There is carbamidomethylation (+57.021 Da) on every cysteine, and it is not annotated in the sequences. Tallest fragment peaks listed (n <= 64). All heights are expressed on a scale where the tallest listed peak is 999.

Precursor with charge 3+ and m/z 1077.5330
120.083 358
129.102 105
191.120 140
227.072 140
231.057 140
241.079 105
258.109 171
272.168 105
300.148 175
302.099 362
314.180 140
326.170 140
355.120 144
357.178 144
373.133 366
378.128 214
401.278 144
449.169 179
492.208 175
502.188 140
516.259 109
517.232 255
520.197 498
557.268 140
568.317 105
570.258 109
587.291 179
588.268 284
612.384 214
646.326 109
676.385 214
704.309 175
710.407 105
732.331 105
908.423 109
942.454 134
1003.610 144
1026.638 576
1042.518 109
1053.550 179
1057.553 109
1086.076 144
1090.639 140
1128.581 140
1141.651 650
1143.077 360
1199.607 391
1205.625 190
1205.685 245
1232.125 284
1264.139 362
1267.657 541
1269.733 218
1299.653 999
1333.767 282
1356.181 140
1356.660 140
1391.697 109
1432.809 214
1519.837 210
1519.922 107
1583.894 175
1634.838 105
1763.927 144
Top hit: AFDDAIAELDQLTEDSYKDSTLIM[Oxidation]QLLR (fairly high)
Modified residues: oxidation on M24
Calculated monoisotopic mass: 3229.5700 Da
Cleavages seen: 10 of 27
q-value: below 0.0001
Measured neutral mass: 3229.577 Da
Order not shown by the fragments: A1-D4, D10-Y17, K18-D19, T21-I23, M24-R28
Fragment ions: imm(F) = 120.083, a2 = 191.120, int(DDA) = 302.099, int(LDQ) = 357.178, b4 = 449.169, a5 = 492.208, b5-H2O = 502.188, b5 = 520.197, y5-CH4SO = 612.384, y5 = 676.385, y8 = 1003.610, y9-CH4SO = 1026.638, y9 = 1090.639, y19^2+ = 1143.077, y20^2+ = 1199.607, y21^2+ = 1264.139, y22-CH4SO^2+ = 1267.657, y22^2+ = 1299.653, y11 = 1333.767, y23^2+ = 1356.181, y24^2+ = 1391.697, y15-CH4SO = 1763.927

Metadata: Source organism: Cyprinus carpio. Recorded for this sample: material: skin mucus; treatment: non-exposed control; group: non-exposed control. Protease used: trypsin. MS/MS acquired on TripleTOF 5600.